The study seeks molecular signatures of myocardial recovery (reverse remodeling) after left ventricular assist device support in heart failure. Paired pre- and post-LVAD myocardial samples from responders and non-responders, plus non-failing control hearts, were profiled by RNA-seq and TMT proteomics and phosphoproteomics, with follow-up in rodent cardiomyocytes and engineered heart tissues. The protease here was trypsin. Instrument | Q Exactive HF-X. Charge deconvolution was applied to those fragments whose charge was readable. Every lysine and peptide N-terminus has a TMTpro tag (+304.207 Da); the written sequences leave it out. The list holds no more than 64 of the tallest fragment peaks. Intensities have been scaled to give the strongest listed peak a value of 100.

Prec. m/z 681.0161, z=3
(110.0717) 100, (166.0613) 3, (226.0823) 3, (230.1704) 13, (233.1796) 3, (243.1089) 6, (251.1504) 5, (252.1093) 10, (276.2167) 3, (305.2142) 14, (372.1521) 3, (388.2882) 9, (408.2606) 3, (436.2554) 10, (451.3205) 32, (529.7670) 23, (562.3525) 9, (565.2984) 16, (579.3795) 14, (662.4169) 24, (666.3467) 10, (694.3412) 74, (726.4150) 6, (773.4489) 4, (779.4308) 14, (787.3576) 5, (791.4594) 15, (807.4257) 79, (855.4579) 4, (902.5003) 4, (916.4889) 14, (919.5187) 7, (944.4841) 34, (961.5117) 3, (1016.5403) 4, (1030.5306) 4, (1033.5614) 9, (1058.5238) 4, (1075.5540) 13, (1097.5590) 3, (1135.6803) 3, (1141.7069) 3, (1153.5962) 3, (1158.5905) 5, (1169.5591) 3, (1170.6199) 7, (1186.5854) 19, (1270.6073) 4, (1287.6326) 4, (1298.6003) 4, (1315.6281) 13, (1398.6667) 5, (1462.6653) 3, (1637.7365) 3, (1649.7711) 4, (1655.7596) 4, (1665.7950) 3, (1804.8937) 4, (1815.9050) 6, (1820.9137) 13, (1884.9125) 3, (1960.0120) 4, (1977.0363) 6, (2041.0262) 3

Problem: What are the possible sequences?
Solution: MEELHNQEM[+15.9949]QK (prob. 0.99)

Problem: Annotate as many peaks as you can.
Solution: {"110.0717": "Imm-H", "243.1089": "internal NQ", "251.1504": "internal LH", "252.1093": "internal HN", "305.2142": "intact tag", "372.1521": "internal NQE", "408.2606": "a1", "436.2554": "b1", "451.3205": "y1", "529.7670": "b6^2", "562.3525": "y2-NH3", "565.2984": "b2", "579.3795": "y2", "662.4169": "y3-CH4SO", "666.3467": "a3", "694.3412": "b3", "726.4150": "y3", "779.4308": "a4", "787.3576": "b10-NH3^2", "791.4594": "y4-CH4SO", "807.4257": "b4", "855.4579": "y4", "916.4889": "a5", "919.5187": "y5-CH4SO", "944.4841": "b5", "1030.5306": "a6", "1033.5614": "y6-CH4SO", "1058.5238": "b6", "1097.5590": "y6", "1158.5905": "a7", "1169.5591": "b7-NH3", "1170.6199": "y7-CH4SO", "1186.5854": "b7", "1287.6326": "a8", "1298.6003": "b8-NH3", "1315.6281": "b8", "1398.6667": "b9-CH4SO", "1462.6653": "b9", "2041.0262": "precursor"}

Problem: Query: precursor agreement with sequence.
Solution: With a calculated m/z of 681.0161, the error comes to 0.0 ppm.

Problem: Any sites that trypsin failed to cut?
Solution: Count: 0.

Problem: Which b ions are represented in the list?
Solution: b1, b2, b3, b4, b5, b6, b7, b8 and b9.

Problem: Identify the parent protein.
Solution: Splicing factor, proline- and glutamine-rich (SFPQ, P23246), residues 549 to 559.